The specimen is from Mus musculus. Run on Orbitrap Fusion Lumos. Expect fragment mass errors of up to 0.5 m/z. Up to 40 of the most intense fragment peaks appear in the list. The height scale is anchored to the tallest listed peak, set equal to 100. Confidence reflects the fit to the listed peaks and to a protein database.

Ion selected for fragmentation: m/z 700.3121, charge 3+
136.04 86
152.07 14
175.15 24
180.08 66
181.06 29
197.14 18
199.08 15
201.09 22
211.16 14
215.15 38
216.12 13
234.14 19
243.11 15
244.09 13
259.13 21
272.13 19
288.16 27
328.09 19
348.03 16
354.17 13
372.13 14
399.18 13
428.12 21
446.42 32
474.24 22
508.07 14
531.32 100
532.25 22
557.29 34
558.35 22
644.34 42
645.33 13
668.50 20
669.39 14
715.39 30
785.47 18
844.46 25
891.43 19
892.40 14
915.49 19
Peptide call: ES(+79.97)EASTPTATEAEALGGELR, 0.50; or ESEAST(+79.97)PTATEAEALGGELR, 0.30; or ESEAS(+79.97)TPTATEAEALGGELR, 0.10; or ESEASTPT(+79.97)ATEAEALGGELR, 0.05
Protein: FERM domain-containing protein 5 (Frmd5, Q6P5H6)
Marked peaks under the best match: 175.15 is y1; 199.08 is b2-98; 288.16 is y2; 328.09 is b3-98; 399.18 is b4-98 or y3-18; 474.24 is y4; 531.32 is y5; 532.25 is y5 M+1; 644.34 is y6; 645.33 is y6 M+1; 715.39 is y7; 844.46 is y8; 915.49 is y9